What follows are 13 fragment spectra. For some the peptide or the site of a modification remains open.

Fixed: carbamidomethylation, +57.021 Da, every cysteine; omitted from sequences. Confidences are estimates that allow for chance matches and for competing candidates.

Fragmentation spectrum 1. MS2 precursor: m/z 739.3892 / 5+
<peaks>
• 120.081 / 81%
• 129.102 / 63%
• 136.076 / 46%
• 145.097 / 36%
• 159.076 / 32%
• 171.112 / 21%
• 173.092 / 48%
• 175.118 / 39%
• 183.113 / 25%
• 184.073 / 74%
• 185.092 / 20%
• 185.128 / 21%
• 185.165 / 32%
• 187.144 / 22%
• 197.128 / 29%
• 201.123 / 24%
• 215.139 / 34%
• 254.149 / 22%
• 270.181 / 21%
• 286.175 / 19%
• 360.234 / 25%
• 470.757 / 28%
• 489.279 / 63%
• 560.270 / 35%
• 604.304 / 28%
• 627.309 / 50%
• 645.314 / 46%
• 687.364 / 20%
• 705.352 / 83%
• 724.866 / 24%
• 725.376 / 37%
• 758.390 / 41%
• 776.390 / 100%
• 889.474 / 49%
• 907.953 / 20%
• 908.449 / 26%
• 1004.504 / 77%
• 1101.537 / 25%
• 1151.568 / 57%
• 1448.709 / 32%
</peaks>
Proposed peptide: TGLGSSAALVTALTASLLSHYLDPSLFDLATDEGKR with an M+2 precursor (prob. 90%)
Matched intensity: 73%
Species: Neurospora crassa
Ion assignments: 120.081 imm(F), 136.076 imm(Y), 145.097 int. TA-CO, 159.076 b(2), 171.112 int. GL, 173.092 int. TA, 175.118 y(1), 183.113 int. VT-H2O, 185.092 int. PS, 185.128 int. AL, 187.144 int. LT-CO, 197.128 int. LT-H2O, 201.123 int. VT, 215.139 int. LT, 254.149 b(3)-H2O, 286.175 int. TAL, 360.234 y(3), 489.279 y(4), 560.270 int. PSLFD, 604.304 y(5), 627.309 b(8)-H2O, 645.314 b(8), 705.352 y(6), 724.866 y(13)^2, 776.390 y(7), 889.474 y(8), 1004.504 y(9), 1151.568 y(10)

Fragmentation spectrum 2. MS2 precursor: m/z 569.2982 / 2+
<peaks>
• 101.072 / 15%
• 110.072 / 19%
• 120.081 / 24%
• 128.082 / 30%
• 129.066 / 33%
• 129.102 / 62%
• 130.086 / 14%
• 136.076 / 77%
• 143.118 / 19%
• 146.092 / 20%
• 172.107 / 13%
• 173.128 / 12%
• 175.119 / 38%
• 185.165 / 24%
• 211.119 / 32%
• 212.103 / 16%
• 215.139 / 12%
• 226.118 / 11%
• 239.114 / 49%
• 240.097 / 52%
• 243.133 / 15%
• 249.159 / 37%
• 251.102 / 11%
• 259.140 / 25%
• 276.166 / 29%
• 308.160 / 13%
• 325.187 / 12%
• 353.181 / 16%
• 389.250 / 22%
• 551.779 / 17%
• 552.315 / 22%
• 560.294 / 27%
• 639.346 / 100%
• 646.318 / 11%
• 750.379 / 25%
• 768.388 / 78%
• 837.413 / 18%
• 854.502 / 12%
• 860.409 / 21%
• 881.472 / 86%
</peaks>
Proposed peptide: QQLESYISR[+14.0157] (prob. 65%); else another sequence or form (prob. 35%)
Ion assignments: 101.072 a(1), 136.076 imm(Y), 172.107 y(1)-NH3, 215.139 int. LE-CO, 239.114 b(2)-H2O, 240.097 b(2)-NH3, 243.133 int. LE, 251.102 int. SY, 259.140 y(2)-NH3, 276.166 y(2), 353.181 b(3)-NH3, 389.250 y(3), 552.315 y(4), 560.294 parent-H2O^2, 639.346 y(5), 750.379 y(6)-H2O, 768.388 y(6), 881.472 y(7)

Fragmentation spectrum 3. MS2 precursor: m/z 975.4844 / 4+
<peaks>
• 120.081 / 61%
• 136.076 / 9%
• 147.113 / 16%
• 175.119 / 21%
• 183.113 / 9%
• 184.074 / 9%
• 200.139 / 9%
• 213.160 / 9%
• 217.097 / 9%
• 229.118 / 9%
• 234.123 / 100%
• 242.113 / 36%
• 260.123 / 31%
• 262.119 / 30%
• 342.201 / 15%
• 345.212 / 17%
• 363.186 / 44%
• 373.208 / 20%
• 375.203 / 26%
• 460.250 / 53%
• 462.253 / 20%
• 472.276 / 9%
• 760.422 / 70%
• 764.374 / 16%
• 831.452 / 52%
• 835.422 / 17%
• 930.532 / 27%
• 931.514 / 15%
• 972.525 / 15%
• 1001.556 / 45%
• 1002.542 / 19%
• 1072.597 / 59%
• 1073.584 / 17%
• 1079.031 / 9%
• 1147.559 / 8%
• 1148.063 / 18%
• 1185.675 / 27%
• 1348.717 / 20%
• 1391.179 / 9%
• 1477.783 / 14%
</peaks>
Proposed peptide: NFLNSLIDSLEEDIHRPPTQ[+0.9840]IEGVSQEFLDGLDR with an M+1 precursor (prob. 20%); else NFLN[+0.9840]SLIDSLEEDIHRPPTQIEGVSQEFLDGLDR with an M+1 precursor (prob. 15%); else NFLNSLIDSLEEDIHRPPTQIEGVSQ[+0.9840]EFLDGLDR with an M+1 precursor (prob. 15%); else NFLNSLIDSLEEDIHRPPTQIEGVSQEFLDGLDR with an M+2 precursor (prob. 10%); else another sequence or form (prob. 40%)
Ion assignments under the best match: 120.081 imm(F), 175.119 y(1), 234.123 a(2), 262.119 b(2), 342.201 int. LID, 375.203 b(3), 460.250 y(4), 835.422 y(7), 1148.063 y(20)^2, 1391.179 y(24)^2

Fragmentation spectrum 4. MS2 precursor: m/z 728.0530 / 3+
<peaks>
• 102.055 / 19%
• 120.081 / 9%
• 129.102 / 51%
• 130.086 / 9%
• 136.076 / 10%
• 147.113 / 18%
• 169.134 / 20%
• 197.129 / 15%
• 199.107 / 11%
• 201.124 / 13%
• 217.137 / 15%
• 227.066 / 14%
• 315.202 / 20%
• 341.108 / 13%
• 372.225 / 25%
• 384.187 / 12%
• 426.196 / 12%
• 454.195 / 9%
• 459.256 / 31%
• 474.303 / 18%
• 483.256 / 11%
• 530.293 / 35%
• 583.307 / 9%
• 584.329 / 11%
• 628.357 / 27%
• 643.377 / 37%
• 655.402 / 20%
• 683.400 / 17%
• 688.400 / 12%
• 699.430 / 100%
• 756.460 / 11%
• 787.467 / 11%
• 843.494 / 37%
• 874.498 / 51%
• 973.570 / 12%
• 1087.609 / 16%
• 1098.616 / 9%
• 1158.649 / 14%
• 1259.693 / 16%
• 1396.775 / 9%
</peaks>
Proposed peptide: EDGGLGQKPVEEVSLLASGPAK with an M+1 precursor (prob. 90%)
Matched intensity: 45%
Species: Neurospora crassa
Ion assignments: 102.055 a(1), 129.102 y(1)-H2O, 130.086 y(1)-NH3, 147.113 y(1), 201.124 y(2)-NH3, 227.066 b(2)-H2O, 315.202 y(3), 341.108 b(4)-H2O, 372.225 y(4), 384.187 b(8)-H2O^2, 454.195 b(5)-H2O, 459.256 y(5), 530.293 y(6), 643.377 y(7), 756.460 y(8), 843.494 y(9), 1396.775 y(14)

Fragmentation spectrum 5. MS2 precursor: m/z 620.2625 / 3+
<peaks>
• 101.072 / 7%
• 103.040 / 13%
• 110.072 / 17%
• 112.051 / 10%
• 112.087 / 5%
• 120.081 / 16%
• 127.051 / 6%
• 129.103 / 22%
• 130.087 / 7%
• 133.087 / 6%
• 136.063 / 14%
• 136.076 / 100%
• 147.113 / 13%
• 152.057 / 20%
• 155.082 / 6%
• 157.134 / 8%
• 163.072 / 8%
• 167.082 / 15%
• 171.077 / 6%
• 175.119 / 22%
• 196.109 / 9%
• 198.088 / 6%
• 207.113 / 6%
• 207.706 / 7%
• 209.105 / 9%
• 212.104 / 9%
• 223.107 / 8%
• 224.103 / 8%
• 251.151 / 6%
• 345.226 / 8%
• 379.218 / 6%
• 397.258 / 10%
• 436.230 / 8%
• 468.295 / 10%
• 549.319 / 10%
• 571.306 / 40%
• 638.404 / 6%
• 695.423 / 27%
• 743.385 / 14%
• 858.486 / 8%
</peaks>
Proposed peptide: S[+79.9663]GTS[+79.9663]YGAGSAYGGIAHLK with an M+2 precursor (prob. 30%); else S[+79.9663]GT[+79.9663]SYGAGSAYGGIAHLK with an M+2 precursor (prob. 15%); else S[+79.9663]GTSYGAGS[+79.9663]AYGGIAHLK with an M+2 precursor (prob. 10%); else S[+79.9663]GTSY[+79.9663]GAGSAYGGIAHLK with an M+2 precursor (prob. 10%); else another sequence or form (prob. 35%)
Ion assignments under the best match: 110.072 imm(H), 127.051 b(2)-H3PO4, 129.103 y(1)-H2O, 130.087 y(1)-NH3, 136.076 imm(Y), 147.113 y(1), 397.258 y(3), 468.295 y(4), 638.404 y(6), 695.423 y(7), 858.486 y(8)

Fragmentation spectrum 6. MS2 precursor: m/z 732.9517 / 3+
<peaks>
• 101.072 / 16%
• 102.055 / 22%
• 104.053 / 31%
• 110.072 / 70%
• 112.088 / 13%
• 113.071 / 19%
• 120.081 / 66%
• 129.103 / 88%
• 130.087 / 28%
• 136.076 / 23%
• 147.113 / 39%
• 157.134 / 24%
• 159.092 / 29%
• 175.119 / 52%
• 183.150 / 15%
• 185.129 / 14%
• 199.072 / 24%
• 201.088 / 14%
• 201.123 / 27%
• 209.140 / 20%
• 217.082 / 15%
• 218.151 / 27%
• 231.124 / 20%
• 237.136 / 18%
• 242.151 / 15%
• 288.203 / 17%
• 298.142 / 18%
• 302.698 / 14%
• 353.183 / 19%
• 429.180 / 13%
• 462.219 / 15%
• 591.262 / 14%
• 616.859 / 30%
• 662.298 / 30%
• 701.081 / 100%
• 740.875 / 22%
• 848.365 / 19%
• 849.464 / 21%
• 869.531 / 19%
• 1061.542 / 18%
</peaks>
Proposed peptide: KHHAESSSSS[+79.9663]DDGEAEDEAK with an M+1 precursor (prob. 20%); else KHHAES[+79.9663]SSSSDDGEAEDEAK with an M+1 precursor (prob. 20%); else KHHAESS[+79.9663]SSSDDGEAEDEAK with an M+1 precursor (prob. 15%); else KHHAESSSS[+79.9663]SDDGEAEDEAK with an M+1 precursor (prob. 15%); else another sequence or form (prob. 30%)
Ion assignments under the best match: 102.055 imm(E), 110.072 imm(H), 129.103 y(1)-H2O, 130.087 y(1)-NH3, 147.113 y(1), 201.123 y(2)-NH3, 218.151 y(2), 462.219 y(4), 591.262 y(5), 662.298 y(6), 848.365 y(8)

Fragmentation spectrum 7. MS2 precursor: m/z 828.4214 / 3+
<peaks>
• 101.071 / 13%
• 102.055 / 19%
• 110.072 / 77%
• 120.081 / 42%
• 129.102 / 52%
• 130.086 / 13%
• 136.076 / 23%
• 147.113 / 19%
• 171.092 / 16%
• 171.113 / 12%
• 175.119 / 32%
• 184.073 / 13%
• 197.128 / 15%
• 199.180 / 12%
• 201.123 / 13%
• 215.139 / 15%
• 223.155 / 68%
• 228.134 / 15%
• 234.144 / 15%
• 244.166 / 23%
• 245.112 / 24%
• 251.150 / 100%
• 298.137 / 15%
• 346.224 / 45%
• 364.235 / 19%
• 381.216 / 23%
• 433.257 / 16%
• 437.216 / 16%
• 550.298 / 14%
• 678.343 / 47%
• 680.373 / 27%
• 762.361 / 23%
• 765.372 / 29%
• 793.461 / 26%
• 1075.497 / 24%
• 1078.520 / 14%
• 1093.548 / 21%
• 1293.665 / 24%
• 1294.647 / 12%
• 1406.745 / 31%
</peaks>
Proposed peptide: KFEVEEPSEITEDGVLGELHPK with an M+1 precursor (prob. 90%)
Matched intensity: 34%
Species: Neurospora crassa
Ion assignments: 102.055 imm(E), 110.072 imm(H), 120.081 imm(F), 129.102 y(1)-H2O, 130.086 y(1)-NH3, 147.113 y(1), 244.166 y(2), 437.216 int. GELH, 680.373 y(6), 762.361 b(6), 793.461 y(7), 1075.497 b(9)

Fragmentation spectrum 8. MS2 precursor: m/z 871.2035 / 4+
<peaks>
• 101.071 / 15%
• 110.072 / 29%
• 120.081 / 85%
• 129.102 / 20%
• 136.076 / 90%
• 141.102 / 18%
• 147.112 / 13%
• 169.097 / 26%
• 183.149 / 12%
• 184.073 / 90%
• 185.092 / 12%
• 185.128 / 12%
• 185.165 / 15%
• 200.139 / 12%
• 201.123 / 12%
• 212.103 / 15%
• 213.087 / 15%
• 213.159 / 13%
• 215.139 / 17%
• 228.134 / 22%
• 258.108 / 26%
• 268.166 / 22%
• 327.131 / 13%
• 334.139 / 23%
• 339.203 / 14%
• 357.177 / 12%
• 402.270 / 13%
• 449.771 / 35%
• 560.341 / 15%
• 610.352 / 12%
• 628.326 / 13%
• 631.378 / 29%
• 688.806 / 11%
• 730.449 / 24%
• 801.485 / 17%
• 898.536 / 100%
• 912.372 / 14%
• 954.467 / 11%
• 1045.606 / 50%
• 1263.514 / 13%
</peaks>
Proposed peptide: TSYPAACNSVETLLVQESALTTVFPAVASALAAK with an M+1 precursor (prob. 50%); else TSYPAACN[+0.9840]SVETLLVQESALTTVFPAVASALAAK (prob. 5%); else another sequence or form (prob. 45%)
Ion assignments under the best match: 101.071 imm(Q), 120.081 imm(F), 129.102 y(1)-H2O, 136.076 imm(Y), 141.102 int. PA-CO, 147.112 y(1), 169.097 int. PA, 185.128 int. AL, 185.165 int. LV-CO, 200.139 y(2)-H2O, 201.123 y(2)-NH3, 213.159 int. LV, 215.139 int. TL, 228.134 int. VQ, 258.108 int. QE, 268.166 int. PAV, 334.139 b(3)-H2O, 339.203 int. PAVA, 357.177 int. VQE, 402.270 y(4), 449.771 y(10)^2, 560.341 y(6), 631.378 y(7), 730.449 y(8), 801.485 y(9), 898.536 y(10), 1045.606 y(11)

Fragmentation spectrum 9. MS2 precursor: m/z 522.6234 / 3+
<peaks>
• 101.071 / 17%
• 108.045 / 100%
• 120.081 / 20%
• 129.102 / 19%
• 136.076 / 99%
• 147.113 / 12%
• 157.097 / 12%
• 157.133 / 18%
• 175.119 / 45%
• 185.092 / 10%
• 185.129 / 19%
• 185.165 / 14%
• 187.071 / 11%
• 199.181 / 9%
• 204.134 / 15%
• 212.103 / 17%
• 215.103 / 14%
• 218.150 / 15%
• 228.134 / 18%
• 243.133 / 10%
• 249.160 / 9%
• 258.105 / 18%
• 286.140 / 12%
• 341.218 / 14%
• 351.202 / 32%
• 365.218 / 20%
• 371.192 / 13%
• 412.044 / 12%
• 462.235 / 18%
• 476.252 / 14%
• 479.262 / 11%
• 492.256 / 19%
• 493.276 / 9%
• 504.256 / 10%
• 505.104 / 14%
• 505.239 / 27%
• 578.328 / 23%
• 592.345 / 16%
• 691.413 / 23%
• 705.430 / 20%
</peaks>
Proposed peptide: unknown

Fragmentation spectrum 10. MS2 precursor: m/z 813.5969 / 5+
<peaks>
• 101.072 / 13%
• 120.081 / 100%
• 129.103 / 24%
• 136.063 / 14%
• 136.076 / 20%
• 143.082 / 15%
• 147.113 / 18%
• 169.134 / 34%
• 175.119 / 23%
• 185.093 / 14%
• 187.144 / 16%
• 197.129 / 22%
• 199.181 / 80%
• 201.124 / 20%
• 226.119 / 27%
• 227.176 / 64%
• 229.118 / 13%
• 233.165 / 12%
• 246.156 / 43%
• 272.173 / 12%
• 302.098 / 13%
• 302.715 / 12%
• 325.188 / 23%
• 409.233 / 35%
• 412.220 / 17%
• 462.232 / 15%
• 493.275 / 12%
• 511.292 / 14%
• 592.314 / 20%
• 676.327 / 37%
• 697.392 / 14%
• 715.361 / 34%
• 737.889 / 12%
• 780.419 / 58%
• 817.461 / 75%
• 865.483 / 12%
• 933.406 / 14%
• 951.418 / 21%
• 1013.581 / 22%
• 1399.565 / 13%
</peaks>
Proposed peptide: SMSGQSFDDVFGPSLNVPVQSPTPPPAAAS[+79.9663]PVPQVQAFK with an M+2 precursor (prob. 25%); else SMSGQSFDDVFGPSLNVPVQS[+79.9663]PTPPPAAASPVPQVQAFK with an M+2 precursor (prob. 5%); else S[+79.9663]MSGQSFDDVFGPSLNVPVQSPTPPPAAASPVPQVQAFK with an M+2 precursor (prob. 5%); else SMSGQS[+79.9663]FDDVFGPSLNVPVQSPTPPPAAASPVPQVQAFK with an M+2 precursor (prob. 5%); else another sequence or form (prob. 60%)
Ion assignments under the best match: 101.072 imm(Q), 120.081 imm(F), 129.103 y(1)-H2O, 147.113 y(1), 325.188 int. PVQ, 409.233 y(7)^2, 412.220 int. PSLN, 493.275 y(4), 511.292 int. PSLNV, 817.461 y(7), 1013.581 y(9)

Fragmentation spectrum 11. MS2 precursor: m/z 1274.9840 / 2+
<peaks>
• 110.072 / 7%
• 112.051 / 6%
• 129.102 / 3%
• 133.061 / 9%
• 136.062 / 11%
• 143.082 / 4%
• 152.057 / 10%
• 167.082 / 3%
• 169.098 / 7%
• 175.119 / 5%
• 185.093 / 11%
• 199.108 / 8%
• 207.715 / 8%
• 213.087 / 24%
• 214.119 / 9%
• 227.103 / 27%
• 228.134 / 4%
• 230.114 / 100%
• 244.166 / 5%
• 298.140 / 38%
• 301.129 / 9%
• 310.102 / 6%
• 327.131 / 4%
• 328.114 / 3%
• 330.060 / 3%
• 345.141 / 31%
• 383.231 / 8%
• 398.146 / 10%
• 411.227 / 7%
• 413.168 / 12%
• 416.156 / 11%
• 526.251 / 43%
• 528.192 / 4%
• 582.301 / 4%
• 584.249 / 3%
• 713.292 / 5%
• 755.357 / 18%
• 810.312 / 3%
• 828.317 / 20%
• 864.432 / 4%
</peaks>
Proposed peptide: HYDPAEDPS[+79.9663]DDDEEVPEAIDPN (prob. 90%)
Matched intensity: 78%
Species: Neurospora crassa
Ion assignments: 110.072 imm(H), 133.061 y(1), 169.098 int. PA, 199.108 int. PE-CO, 213.087 y(2)-NH3, 227.103 int. PE, 230.114 y(2), 298.140 int. PAE, 301.129 b(2), 327.131 y(3)-H2O, 328.114 y(3)-NH3, 345.141 y(3), 398.146 b(3)-H2O, 411.227 int. PEAI, 413.168 int. DPAE, 416.156 b(3), 526.251 int. PEAID, 584.249 b(5), 713.292 b(6), 755.357 y(7), 810.312 b(7)-H2O, 828.317 b(7)

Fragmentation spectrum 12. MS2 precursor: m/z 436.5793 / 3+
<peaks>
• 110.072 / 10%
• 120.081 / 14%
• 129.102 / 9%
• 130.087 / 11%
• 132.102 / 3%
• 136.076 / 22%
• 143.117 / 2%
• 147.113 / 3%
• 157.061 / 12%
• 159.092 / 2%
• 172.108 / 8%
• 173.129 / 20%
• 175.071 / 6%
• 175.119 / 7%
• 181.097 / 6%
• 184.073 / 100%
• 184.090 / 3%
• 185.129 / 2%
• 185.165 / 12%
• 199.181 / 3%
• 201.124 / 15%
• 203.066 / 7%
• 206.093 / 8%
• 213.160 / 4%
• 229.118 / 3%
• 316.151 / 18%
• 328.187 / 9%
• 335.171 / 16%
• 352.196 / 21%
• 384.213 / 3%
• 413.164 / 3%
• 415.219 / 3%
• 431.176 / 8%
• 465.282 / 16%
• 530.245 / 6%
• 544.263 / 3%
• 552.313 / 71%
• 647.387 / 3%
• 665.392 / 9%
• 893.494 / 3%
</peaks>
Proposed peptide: SDLVDLLSLYR[+14.0157] (prob. 80%); else another sequence or form (prob. 20%)
Ion assignments: 136.076 imm(Y), 172.108 y(1)-NH3, 173.129 int. LS-CO, 175.071 a(2), 185.165 int. LV-CO, 201.124 int. LS, 203.066 b(2), 213.160 int. LV, 229.118 int. DL, 316.151 b(3), 328.187 int. DLV, 335.171 y(2)-NH3, 352.196 y(2), 415.219 b(4), 465.282 y(3), 530.245 b(5), 552.313 y(4), 647.387 y(5)-H2O, 665.392 y(5)

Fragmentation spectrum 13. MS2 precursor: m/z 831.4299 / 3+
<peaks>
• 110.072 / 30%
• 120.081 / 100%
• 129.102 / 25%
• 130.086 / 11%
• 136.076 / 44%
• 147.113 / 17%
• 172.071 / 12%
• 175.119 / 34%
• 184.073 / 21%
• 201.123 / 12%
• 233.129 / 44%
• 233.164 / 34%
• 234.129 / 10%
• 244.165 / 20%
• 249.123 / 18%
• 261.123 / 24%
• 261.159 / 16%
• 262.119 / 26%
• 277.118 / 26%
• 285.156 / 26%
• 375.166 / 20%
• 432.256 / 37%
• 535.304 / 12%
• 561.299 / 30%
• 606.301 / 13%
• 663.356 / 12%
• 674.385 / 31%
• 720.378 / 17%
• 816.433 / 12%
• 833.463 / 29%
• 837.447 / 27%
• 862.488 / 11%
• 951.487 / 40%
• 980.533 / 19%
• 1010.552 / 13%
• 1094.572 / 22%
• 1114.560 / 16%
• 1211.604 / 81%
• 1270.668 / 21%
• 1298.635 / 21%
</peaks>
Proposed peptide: NGLLHQGIFNVSPYNYLEGSIR with an M+1 precursor (prob. 99%)
Matched intensity: 81%
Species: Neurospora crassa
Ion assignments: 110.072 imm(H), 120.081 imm(F), 136.076 imm(Y), 172.071 b(2), 175.119 y(1), 201.123 int. SI, 233.129 int. PY-CO, 233.164 int. IF-CO, 261.123 int. PY, 261.159 int. IF, 262.119 int. FN, 285.156 b(3), 375.166 int. PYN, 432.256 y(4), 535.304 b(5), 561.299 y(5), 606.301 y(10)^2, 663.356 b(6), 674.385 y(6), 720.378 b(7), 816.433 b(8)-NH3, 833.463 b(8), 837.447 y(7), 951.487 y(8), 980.533 b(9), 1094.572 b(10), 1114.560 y(9), 1211.604 y(10), 1298.635 y(11)

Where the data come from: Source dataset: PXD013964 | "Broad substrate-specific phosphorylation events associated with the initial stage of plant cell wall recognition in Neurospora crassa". Species: Neurospora crassa. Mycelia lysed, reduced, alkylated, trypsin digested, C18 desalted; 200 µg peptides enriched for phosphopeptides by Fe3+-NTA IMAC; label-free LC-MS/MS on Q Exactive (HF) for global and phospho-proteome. For digestion, trypsin was used.